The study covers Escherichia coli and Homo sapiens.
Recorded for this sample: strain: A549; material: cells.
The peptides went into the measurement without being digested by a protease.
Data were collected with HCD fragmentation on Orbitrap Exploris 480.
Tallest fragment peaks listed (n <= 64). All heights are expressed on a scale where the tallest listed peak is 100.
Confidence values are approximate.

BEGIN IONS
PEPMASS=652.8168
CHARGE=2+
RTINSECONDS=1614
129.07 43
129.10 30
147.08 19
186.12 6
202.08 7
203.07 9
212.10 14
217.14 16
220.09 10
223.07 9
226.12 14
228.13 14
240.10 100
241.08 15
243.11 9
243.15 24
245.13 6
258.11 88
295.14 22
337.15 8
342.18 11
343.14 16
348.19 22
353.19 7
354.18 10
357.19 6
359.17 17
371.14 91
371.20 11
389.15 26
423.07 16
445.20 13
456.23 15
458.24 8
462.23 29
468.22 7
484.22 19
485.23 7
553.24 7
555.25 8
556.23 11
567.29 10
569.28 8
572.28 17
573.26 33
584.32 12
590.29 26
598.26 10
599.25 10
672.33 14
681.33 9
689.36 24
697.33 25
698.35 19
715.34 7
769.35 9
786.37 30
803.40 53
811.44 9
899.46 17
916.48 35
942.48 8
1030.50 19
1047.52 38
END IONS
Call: EQMLNVQNKNS
Probability: 0.99
Modifications: none | Monoisotopic mass: 1303.6190 Da | Precursor mass error: -0.0 ppm | Bond coverage: 8 of 10 | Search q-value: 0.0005 | Measured neutral mass: 1303.619 Da | Order not shown by the fragments: E1-Q2, N10-S11
Marked peaks: y2 +NS 220.09, y3 +K 348.19, y4 +N 462.23, y5 +Q 590.29, y6 +V 689.36, y7 +N 803.40, y8 +L 916.48, y9 +M 1047.52, b2 +EQ 258.11, b3 +M 389.15, b6 +LNV 715.34, y2-H2O 202.08, y2-NH3 203.07, y4-NH3 445.20, y5-H2O 572.28, y5-NH3 573.26, y6-NH3 672.33, y7-NH3 786.37, y8-NH3 899.46, y9-NH3 1030.50, b2-H2O 240.10, b3-H2O 371.14, b4-H2O 484.22, b5-H2O 598.26, b5-NH3 599.25, b6-H2O 697.33, internal-ML-CO 217.14, internal-LN 228.13, internal-QN 243.11, internal-NK 243.15, internal-ML 245.13, internal-NVQ 342.18, internal-NKN 357.19, internal-MLN 359.17, internal-QNK 371.20, internal-MLNV 458.24